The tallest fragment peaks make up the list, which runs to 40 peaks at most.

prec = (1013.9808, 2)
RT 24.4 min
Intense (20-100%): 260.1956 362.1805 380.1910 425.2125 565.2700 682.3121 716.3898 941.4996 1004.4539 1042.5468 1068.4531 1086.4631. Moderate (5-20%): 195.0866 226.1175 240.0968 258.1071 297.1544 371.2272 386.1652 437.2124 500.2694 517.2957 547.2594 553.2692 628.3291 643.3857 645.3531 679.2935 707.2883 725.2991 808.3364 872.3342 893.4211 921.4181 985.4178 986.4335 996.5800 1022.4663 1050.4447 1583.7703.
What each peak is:
260.1956 → y2
517.2957 → y4
645.3531 → y5
716.3898 → y6
941.4996 → y8
1042.5468 → y9
380.1910 → b3
437.2124 → b4
565.2700 → b5
725.2991 → b6
872.3342 → b7
985.4178 → b8
1086.4631 → b9
371.2272 → y3-H2O
500.2694 → y4-NH3
628.3291 → y5-NH3
1583.7703 → y14-CH4SO
362.1805 → b3-H2O
547.2594 → b5-H2O
707.2883 → b6-H2O
808.3364 → b7-CH4SO
921.4181 → b8-CH4SO
1022.4663 → b9-CH4SO
1068.4531 → b9-H2O
195.0866 → int. HG
226.1175 → int. PQ
240.0968 → int. QE-H2O
258.1071 → int. QE
297.1544 → int. PQA
386.1652 → int. QQE
425.2125 → int. PQAQ
553.2692 → int. PQAQQ
682.3121 → int. PQAQQE
Leading candidate: ELHGQC(cam)M(ox)ITPQAQQEIK (prob. 99%)
Calculated monoisotopic mass: 2025.9612 Da
Precursor mass error: -7.0 ppm
Explained intensity: 88%
From protein: Aconitase (Fjoh_1951, A5FII7)
Position in protein: 202-218
Taxon: Flavobacterium johnsoniae
Neutral mass: 2025.947 Da

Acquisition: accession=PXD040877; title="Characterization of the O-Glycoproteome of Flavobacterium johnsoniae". The sample analysed here came from Flavobacterium johnsoniae UW101. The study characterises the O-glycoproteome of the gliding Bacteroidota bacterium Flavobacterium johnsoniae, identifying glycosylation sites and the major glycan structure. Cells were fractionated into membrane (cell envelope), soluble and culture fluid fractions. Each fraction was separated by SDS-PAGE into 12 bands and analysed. Experimental condition: strain: UW101; material: soluble fraction; extract: SDS-PAGE gel bands, trypsin digest. enzyme=trypsin. The instrument in this experiment was Orbitrap Fusion Lumos.